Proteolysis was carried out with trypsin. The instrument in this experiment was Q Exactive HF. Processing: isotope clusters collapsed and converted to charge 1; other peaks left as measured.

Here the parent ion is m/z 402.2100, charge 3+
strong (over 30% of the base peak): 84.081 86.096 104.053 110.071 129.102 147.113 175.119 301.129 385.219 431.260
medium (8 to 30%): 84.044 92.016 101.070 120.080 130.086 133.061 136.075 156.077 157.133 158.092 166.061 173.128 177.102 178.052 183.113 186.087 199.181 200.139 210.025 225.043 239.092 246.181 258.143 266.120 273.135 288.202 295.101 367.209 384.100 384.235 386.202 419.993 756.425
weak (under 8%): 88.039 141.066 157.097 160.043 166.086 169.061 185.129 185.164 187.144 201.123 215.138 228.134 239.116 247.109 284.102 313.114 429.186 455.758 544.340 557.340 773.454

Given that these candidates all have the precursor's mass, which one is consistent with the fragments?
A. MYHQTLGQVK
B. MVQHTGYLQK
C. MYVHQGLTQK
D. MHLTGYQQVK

It is A, MYHQTLGQVK. Matched b and y ions stand at 6 for A, 1 for B, 3 for C and 2 for D.

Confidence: secure, 99%
Assigned peaks: Imm-L/I at 86.096, Imm-M at 104.053, y1 at 147.113, Imm-H at 110.071, y1-H2O at 129.102, y4 at 431.260, Imm-K-NH3 at 84.081, y1-NH3 at 130.086, Imm-Q at 101.070, Imm-Q-NH3 at 84.044, Imm-Y at 136.075, y2 at 246.181, y7-NH3 at 756.425, y8^2+ at 455.758, y7 at 773.454, int YHQ at 429.186, y5 at 544.340